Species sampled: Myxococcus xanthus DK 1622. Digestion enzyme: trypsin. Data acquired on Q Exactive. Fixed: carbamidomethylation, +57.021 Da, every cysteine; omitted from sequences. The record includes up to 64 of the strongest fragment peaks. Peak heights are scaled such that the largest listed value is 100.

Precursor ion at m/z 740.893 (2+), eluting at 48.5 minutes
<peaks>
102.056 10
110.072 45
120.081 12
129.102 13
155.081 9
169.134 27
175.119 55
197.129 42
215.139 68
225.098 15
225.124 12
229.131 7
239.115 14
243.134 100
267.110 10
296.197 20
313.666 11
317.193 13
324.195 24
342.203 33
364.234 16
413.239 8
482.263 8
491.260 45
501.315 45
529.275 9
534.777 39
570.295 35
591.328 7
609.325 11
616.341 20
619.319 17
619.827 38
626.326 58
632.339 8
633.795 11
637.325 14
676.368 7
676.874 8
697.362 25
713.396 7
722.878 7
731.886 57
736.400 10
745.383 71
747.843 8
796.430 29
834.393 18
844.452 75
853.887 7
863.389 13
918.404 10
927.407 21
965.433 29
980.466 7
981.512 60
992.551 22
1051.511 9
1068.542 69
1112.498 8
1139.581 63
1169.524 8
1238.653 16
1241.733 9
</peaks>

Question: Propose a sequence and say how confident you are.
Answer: ELVASHVEDALAAR
Reliability: firm, 99%

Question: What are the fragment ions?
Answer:
| m/z | ion |
|---|---|
| 243.134 | b2 |
| 844.452 | y8 |
| 745.383 | y7 |
| 1068.542 | y10 |
| 215.139 | a2 |
| 1139.581 | y11 |
| 981.512 | y9 |
| 731.886 | precursor-H2O++ |
| 175.119 | y1 |
| 491.260 | y9++ |
| 501.315 | y5 |
| 110.072 | Imm-H |
| 534.777 | y10++ |
| 619.827 | y12++ |
| 570.295 | y11++ |
| 342.203 | b3 |
| 324.195 | b3-H2O |
| 616.341 | y6 |
| 619.319 | b6-H2O |
| 1238.653 | y12 |
| 225.098 | internal SH |
| 637.325 | b6 |
| 317.193 | y3 |
| 225.124 | b2-H2O |
| 736.400 | b7 |
| 102.056 | a1 |
| 1051.511 | b10 |
| 413.239 | b4 |
| 676.874 | y13++ M+1 |
| 482.263 | b5-H2O |
| 980.466 | b9 |
| 676.368 | y13++ |
| 229.131 | y2-NH3 |

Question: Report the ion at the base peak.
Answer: The peak at m/z 243.134 is the ion b2, which here means the first 2 residues (EL), charge 1+.

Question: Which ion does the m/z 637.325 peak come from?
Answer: What appears at m/z 637.325 is b6, namely the first 6 residues (ELVASH), charge 1+.